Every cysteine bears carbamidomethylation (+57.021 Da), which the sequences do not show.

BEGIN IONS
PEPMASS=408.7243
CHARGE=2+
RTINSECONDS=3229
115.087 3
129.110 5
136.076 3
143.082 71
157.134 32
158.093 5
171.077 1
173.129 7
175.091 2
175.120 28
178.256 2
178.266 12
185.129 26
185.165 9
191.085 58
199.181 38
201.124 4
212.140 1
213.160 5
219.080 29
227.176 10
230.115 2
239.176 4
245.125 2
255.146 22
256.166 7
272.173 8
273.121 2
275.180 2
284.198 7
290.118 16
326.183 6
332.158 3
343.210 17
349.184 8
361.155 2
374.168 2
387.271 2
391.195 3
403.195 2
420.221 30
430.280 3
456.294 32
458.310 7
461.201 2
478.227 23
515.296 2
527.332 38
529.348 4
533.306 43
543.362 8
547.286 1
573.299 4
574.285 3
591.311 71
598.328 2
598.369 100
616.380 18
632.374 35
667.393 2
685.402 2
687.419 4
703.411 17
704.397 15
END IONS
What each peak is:
m/z 598.369: y6
m/z 191.085: a2
m/z 527.332: y5
m/z 456.294: y4
m/z 219.080: b2
m/z 175.120: y1
m/z 255.146: y2-17
m/z 343.210: y3
m/z 290.118: b3
m/z 272.173: y2
m/z 256.166: int. AAL
m/z 326.183: y3-17
m/z 158.093: y1-17
m/z 361.155: b4
Rank 1: SMAALAPR [high, 99%]
Modifications: none; Elemental formula: C34H61N11O10S; Precursor mass error: +2.1 ppm; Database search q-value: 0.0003; Observed mass: 815.434 Da
Likely also present: ALVLASSR/2 at m/z 408.75, with b2 185.129, b3 284.198, y3 349.184, y4 420.221, y5 533.306, y6 632.374

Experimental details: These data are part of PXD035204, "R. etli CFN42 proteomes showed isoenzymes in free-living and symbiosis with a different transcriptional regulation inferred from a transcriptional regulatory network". Sampled organism(s): Rhizobium etli CFN 42. Conditions of this sample: strain: CFN42; material: free-living cells; setting: free-living culture; time: 6 h growth; medium: minimal medium with ammonium chloride and succinate. The protease here was trypsin. How were the spectra acquired? On LTQ, using HCD.